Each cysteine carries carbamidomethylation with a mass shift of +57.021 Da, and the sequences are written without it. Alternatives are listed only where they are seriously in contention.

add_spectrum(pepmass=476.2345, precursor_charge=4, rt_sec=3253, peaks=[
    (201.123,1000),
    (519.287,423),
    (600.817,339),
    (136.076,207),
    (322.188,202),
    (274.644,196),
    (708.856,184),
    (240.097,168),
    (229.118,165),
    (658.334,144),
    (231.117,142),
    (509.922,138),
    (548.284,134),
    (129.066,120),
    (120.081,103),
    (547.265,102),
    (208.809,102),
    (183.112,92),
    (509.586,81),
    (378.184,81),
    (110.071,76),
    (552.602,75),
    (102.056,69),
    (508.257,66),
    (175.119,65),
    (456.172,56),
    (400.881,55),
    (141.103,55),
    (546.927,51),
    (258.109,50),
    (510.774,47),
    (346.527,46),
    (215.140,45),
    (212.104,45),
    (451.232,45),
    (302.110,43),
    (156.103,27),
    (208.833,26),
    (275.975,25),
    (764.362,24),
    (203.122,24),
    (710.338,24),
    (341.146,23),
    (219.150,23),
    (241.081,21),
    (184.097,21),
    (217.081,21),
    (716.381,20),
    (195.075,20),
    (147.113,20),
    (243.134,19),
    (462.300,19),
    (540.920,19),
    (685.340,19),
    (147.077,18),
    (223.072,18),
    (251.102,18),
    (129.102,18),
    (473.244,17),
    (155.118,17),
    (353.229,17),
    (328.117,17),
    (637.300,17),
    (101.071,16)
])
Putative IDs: {"DLEQTDYPVRHPEFR": 0.99}
Calculated monoisotopic mass: 1900.9068 Da
Residues whose order the peaks leave open: D1-L2, E3-Q4, P8-R10
Marked peaks: 201.12: a(2), 519.29: y(8)++, 600.82: y(9)++, 136.08: imm Y, 322.19: y(2), 274.64: y(4)++, 708.86: y(11)++, 240.10: int(EQ-H2O), 229.12: b(2), 658.33: y(10)++, 548.28: y(4), 120.08: imm F, 110.07: imm H, 102.06: imm E, 175.12: y(1), 400.88: y(9)+++, 258.11: int(EQ), 510.77: y(8)-NH3++, 346.53: y(8)+++, 215.14: int(LE-CO), 451.23: y(3), 217.08: int(TD), 716.38: int(PVRHPE), 243.13: int(LE), 685.34: y(5), 353.23: int(PVR), 101.07: imm Q

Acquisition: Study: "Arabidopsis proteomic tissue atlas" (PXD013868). Sampled organism(s): Arabidopsis thaliana. The sample: strain: Columbia-0; genotype: wild type. Protein cleavage by trypsin. Precursors were fragmented using HCD; instrument: Q Exactive HF.